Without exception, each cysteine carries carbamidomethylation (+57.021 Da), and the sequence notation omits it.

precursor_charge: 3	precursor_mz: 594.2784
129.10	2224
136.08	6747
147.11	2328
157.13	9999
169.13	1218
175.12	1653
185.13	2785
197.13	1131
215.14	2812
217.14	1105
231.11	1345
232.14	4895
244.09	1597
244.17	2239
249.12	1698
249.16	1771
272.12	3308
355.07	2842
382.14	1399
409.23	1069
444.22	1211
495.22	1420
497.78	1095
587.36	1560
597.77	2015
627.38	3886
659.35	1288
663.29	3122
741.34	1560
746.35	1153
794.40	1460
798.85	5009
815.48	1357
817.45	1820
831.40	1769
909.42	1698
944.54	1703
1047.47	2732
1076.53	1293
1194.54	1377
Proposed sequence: AIDGVMFSEGDKSPDGR
Conf.: 0.99
Runners-up: none close
Modified residues: none
Molecular formula: C74H117N21O28S
Precursor mass error: +2.0 ppm
Intensity explained: 46%
Bonds covered: 10 of 16
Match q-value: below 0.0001
Protein: Neural cell adhesion molecule 2 (Ncam2, O35136)
Position in protein: 337-353
Taxon: Mus musculus
Neutral mass: 1779.813 Da
Residues the ladder does not order: A1-I2, G4-V5, S8-E9, G10-D11, K12-S13, P14-D15
Fragment ions: 157.13 = a2, 175.12 = y1, 185.13 = b2, 232.14 = y2, 272.12 = int. DGV, 444.22 = y4, 597.77 = y11²⁺, 659.35 = y6, 663.29 = y12²⁺, 741.34 = y14²⁺, 798.85 = y15²⁺, 831.40 = y8, 1047.47 = y10, 1194.54 = y11

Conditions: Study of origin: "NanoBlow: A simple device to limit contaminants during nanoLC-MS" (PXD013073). The sample material stems from Mus musculus. Proteins were cut into peptides with trypsin. Mass spectrometer Q Exactive, fragmentation HCD.